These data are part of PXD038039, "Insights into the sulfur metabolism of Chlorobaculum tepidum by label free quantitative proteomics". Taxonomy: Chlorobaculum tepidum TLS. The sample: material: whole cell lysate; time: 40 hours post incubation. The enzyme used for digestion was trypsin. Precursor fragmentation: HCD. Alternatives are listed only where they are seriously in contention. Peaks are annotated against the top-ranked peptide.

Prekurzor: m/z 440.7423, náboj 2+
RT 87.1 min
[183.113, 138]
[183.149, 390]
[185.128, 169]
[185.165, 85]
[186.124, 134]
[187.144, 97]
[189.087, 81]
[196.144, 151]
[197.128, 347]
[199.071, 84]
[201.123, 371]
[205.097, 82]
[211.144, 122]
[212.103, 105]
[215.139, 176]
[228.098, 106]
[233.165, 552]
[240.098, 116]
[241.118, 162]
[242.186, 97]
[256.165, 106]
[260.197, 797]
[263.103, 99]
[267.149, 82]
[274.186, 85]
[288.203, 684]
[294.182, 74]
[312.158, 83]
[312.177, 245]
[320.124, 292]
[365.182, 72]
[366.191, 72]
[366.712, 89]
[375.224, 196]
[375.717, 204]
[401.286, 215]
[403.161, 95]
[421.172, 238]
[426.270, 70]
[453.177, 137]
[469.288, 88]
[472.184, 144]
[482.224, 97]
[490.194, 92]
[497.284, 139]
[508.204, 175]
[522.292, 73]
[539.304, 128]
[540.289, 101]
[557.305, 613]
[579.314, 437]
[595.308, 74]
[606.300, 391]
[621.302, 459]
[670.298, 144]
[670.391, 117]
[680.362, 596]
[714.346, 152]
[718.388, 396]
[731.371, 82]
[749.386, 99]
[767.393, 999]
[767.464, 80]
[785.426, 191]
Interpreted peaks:
ion	m/z
y2	260.197
y3	375.224
y4	522.292
y5	579.314
y6	680.362
y7	767.393
b2	201.123
y2-18	242.186
y7-18	749.386
b2-18	183.113
internal GFD	320.124
internal TGFD	421.172
Rank 1: ISTGFDLK
Est. probability: 99%
Could also be: none found
Modified residues: none
Calculated mass: 879.4702 Da
Intensity explained: 32%
Cleavages seen: 6 of 7
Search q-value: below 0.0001
Protein's organism: Chlorobaculum tepidum
Precursor neutral mass: 879.470 Da